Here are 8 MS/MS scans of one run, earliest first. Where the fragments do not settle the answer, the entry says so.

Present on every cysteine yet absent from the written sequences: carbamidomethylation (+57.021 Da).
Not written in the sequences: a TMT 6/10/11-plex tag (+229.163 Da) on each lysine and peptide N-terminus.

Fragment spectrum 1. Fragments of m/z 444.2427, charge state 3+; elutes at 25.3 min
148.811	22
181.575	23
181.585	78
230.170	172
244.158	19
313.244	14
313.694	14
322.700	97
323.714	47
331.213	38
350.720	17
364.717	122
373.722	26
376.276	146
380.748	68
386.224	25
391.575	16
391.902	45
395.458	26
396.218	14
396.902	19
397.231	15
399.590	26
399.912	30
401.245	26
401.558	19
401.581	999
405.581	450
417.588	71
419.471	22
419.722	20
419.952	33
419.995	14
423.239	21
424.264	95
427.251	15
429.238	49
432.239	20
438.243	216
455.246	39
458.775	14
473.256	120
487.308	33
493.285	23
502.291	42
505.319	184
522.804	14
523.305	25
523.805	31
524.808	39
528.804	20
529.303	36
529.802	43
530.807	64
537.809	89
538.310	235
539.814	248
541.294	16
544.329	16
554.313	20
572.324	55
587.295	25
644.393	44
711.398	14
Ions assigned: [(438.243, "parent-18^3"), (505.319, "y2"), (230.170, "cleaved tag"), (376.276, "y1"), (364.717, "b5-98^2"), (473.256, "b3-98"), (322.700, "y3-17^2"), (424.264, "y5^2"), (380.748, "y4^2"), (572.324, "b4-98"), (429.238, "b6-98^2"), (644.393, "y3-17"), (331.213, "y3^2"), (487.308, "y2-18"), (386.224, "b2-98"), (244.158, "y2-18^2"), (458.775, "y6-98^2")]
Candidate: SS(ph)SVREK (prob. 75%); alternatively S(ph)SSVREK (prob. 15%); alternatively SSS(ph)VREK (prob. 5%)
Too few site-determining ions to place the modification firmly.
Species: Plasmodium falciparum

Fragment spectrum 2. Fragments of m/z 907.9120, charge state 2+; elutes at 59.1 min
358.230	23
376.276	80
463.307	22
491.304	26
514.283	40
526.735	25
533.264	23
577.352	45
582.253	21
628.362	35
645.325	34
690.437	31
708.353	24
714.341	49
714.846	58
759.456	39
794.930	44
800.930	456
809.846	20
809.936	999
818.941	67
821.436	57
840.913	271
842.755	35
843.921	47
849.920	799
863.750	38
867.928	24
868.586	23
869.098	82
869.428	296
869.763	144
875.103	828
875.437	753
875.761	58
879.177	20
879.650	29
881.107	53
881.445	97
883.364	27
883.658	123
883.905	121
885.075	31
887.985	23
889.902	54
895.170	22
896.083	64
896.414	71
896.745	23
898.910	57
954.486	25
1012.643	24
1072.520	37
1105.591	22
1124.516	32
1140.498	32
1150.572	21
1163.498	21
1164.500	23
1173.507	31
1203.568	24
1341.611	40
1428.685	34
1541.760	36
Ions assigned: [(376.276, "y1"), (898.910, "parent-18^2"), (577.352, "y3"), (514.283, "b3-98"), (759.456, "y5-98"), (1072.520, "y7"), (645.325, "b4-98"), (1140.498, "b8-98"), (690.437, "y4"), (1203.568, "y8"), (358.230, "b1"), (463.307, "y2"), (1105.591, "y8-98")]
Candidate: QSS(ph)MTNS(ph)INSK (prob. 40%); alternatively QS(ph)SMTNS(ph)INSK (prob. 35%); alternatively QS(ph)SMT(ph)NSINSK (prob. 5%); alternatively QSS(ph)MT(ph)NSINSK (prob. 5%)
Too few site-determining ions to place the modification firmly.
Species: Plasmodium falciparum

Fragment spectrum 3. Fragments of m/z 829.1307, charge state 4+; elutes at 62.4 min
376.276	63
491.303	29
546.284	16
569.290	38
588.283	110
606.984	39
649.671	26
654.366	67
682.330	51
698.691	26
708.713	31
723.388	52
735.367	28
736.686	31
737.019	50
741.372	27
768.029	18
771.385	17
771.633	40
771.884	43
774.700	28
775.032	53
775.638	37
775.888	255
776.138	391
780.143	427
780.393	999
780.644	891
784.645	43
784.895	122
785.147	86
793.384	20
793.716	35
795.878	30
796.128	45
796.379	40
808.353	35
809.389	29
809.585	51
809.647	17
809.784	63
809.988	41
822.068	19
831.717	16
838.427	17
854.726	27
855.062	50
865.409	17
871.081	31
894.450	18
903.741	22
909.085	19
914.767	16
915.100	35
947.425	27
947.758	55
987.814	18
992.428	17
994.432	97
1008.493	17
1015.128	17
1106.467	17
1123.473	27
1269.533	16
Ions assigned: [(588.283, "b3"), (994.432, "b6"), (654.366, "y3"), (376.276, "y1"), (947.758, "y18^3"), (775.032, "b14^3 13C"), (723.388, "y4-98"), (682.330, "b12^3"), (737.019, "b13^3 13C"), (736.686, "b13^3"), (491.303, "y2"), (774.700, "b14^3"), (1123.473, "b7"), (894.450, "y6-98"), (1008.493, "y7-98"), (992.428, "y6"), (1106.467, "y7"), (546.284, "b9^3"), (1269.533, "y8"), (831.717, "b16^3")]
Candidate: ENDQYDEKRS(ph)IQYNGNS(ph)YDK (prob. 90%)
Mass error: -0.3 ppm; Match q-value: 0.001; Species: Plasmodium falciparum

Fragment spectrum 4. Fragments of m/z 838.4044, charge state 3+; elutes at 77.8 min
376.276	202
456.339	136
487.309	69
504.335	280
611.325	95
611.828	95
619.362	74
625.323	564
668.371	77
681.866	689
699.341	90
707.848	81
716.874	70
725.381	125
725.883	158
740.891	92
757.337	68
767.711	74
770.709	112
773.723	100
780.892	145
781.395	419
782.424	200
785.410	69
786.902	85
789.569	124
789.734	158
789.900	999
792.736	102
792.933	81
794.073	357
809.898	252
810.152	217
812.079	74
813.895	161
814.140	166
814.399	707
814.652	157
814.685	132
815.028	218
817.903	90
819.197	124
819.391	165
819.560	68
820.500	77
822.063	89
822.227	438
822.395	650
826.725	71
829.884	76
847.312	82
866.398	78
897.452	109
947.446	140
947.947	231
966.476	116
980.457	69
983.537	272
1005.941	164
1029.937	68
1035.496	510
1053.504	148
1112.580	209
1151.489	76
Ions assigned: [(681.866, "b10^2"), (625.323, "b9^2"), (504.335, "y2"), (983.537, "b7"), (1112.580, "b8"), (376.276, "y1"), (782.424, "y4"), (725.883, "b11^2 13C"), (1053.504, "y7-98"), (456.339, "b2"), (725.381, "b11^2"), (966.476, "y6-98"), (897.452, "y5"), (866.398, "b13^2"), (1151.489, "y7"), (619.362, "y3"), (716.874, "b11-17^2"), (980.457, "y15-98^2"), (487.309, "y2-17")]
Candidate: IIPNNSDEHLSS(ph)DYDQK (prob. 95%)
Mass error: +1.0 ppm; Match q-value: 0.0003; Species: Plasmodium falciparum

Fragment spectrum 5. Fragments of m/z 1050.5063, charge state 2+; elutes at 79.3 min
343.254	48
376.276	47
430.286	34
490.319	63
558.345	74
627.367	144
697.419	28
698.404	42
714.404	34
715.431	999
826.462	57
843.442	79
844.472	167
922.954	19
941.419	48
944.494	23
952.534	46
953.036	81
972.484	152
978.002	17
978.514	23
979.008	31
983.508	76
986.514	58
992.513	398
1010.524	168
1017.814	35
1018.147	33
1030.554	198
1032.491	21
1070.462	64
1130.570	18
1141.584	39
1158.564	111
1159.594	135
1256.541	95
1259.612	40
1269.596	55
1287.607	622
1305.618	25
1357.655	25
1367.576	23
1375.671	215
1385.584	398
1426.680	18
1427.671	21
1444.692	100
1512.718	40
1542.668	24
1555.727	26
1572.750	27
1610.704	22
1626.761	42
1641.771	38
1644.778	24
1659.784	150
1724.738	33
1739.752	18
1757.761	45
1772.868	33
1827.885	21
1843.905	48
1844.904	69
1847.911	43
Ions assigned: [(715.431, "y4"), (1287.607, "b9-98"), (1385.584, "b9"), (1375.671, "y9"), (1030.554, "y6"), (844.472, "y5"), (972.484, "b7-98"), (1659.784, "y12-98"), (627.367, "b4-98"), (1159.594, "y7"), (1158.564, "b8-98"), (1444.692, "y10-98"), (1256.541, "b8"), (843.442, "b6-98"), (558.345, "b3"), (1070.462, "b7"), (490.319, "y2"), (826.462, "y5-18"), (941.419, "b6"), (343.254, "b1"), (376.276, "y1"), (1757.761, "y12"), (698.404, "y4-17"), (1626.761, "b12-98"), (1512.718, "b11-98"), (1141.584, "y7-18"), (714.404, "b5-98"), (430.286, "b2"), (1724.738, "b12"), (697.419, "y4-18"), (1572.750, "y11-98"), (1357.655, "y9-18"), (1542.668, "y10"), (1367.576, "b9-18"), (1610.704, "b11"), (1739.752, "y12-18")]
Candidate: ISQS(ph)SEEWEPQNK (prob. 95%)
Mass error: +0.1 ppm; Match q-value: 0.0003; Species: Plasmodium falciparum

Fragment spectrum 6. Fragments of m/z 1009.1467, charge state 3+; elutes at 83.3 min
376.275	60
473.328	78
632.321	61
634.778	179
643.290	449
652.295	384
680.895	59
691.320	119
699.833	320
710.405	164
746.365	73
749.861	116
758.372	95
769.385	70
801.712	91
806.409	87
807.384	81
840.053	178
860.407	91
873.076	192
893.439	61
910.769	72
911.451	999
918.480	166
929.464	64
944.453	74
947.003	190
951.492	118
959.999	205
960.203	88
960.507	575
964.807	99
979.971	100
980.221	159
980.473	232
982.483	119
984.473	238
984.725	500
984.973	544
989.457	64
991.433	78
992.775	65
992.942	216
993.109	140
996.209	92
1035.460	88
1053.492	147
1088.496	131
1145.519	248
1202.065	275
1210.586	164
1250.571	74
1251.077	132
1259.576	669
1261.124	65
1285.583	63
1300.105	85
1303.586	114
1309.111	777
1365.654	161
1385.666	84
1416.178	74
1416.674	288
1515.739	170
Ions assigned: [(947.003, "y11^2"), (710.405, "y7^2"), (1035.460, "b7-98"), (376.275, "y1")]
Candidate: TNS(ph)YNEDNLMDEYEQHKK (prob. 35%); alternatively T(ph)NSYNEDNLMDEYEQHKK (prob. 25%); alternatively something unlisted (prob. 40%)
Too few site-determining ions to place the modification firmly.

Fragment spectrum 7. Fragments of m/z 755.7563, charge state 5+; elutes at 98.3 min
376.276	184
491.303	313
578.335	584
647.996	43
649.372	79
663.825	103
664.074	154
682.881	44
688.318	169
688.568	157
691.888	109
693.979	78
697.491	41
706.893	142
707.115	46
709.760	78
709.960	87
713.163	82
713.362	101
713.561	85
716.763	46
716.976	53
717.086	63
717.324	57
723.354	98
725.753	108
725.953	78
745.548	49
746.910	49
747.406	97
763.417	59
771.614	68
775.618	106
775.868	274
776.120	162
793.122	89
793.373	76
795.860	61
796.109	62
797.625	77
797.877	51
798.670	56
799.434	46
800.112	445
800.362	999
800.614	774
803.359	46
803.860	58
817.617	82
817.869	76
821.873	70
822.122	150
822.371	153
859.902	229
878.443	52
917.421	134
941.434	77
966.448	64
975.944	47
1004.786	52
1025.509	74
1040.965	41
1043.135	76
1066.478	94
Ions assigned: [(578.335, "y3"), (491.303, "y2"), (859.902, "b12^2"), (376.276, "y1"), (917.421, "b18^3"), (691.888, "y8^2"), (747.406, "y9-17^2"), (1066.478, "b22^3"), (649.372, "y4"), (941.434, "b13^2"), (1025.509, "y7"), (966.448, "b19^3"), (763.417, "y5"), (803.860, "b11^2 13C"), (878.443, "y6"), (1004.786, "b20^3"), (746.910, "y9-18^2"), (975.944, "b14-98^2"), (799.434, "y10^2"), (803.359, "b11^2"), (682.881, "y8-18^2")]
Candidate: HLEDLERSNS(ph)DIYS(ph)ESQKFDNASDK (prob. 50%); alternatively HLEDLERS(ph)NSDIYS(ph)ESQKFDNASDK (prob. 40%)
Too few site-determining ions to place the modification firmly.
Species: Plasmodium falciparum

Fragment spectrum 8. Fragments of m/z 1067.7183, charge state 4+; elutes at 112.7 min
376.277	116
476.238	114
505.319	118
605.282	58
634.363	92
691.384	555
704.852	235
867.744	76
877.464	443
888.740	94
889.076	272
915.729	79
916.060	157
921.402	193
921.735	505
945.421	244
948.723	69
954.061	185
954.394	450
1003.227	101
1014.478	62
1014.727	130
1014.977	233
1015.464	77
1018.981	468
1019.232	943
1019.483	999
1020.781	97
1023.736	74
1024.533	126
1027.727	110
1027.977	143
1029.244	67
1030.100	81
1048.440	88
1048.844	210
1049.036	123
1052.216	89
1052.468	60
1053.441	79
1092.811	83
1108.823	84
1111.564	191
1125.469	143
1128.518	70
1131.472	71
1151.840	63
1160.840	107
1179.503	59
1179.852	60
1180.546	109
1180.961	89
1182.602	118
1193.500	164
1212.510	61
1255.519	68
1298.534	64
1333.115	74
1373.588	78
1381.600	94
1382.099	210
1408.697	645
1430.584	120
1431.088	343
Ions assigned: [(1408.697, "y10"), (691.384, "y4"), (954.394, "b19^3 13C"), (877.464, "y5"), (1431.088, "b19^2 13C"), (945.421, "b6"), (704.852, "y10^2"), (1014.977, "b13-98^2"), (1382.099, "b19-98^2 13C"), (1111.564, "y7"), (954.061, "b19^3"), (1024.533, "y6"), (1430.584, "b19^2"), (505.319, "y2"), (1182.602, "y8"), (376.277, "y1"), (476.238, "b2"), (1381.600, "b19-98^2"), (634.363, "y3"), (605.282, "b3")]
Candidate: MDEPQDYGKS(ph)NS(ph)RNDEM(ox)LDPEASFWGEEK (prob. 80%); alternatively MDEPQDY(ph)GKS(ph)NSRNDEM(ox)LDPEASFWGEEK (prob. 10%); alternatively MDEPQDY(ph)GKSNS(ph)RNDEM(ox)LDPEASFWGEEK (prob. 10%)
Too few site-determining ions to place the modification firmly.
Species: Plasmodium falciparum

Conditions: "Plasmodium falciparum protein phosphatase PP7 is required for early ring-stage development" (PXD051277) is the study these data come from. The material is from Plasmodium falciparum 3D7. The sample: strain: 3D7 DiCre PP7-HA:loxP; material: schizonts (saponin-lysed parasite pellet); medium: RPMI 1640 with Albumax II in human erythrocytes; extract: SMOAC phosphopeptide enrichment, basic reversed-phase fractionation; tmt channels: vehicle (DMSO) vs rapamycin-induced PP7 disruption, 5 each; fraction: fraction 4. For digestion, trypsin was used. MS/MS on Orbitrap Eclipse, fragmentation by CID.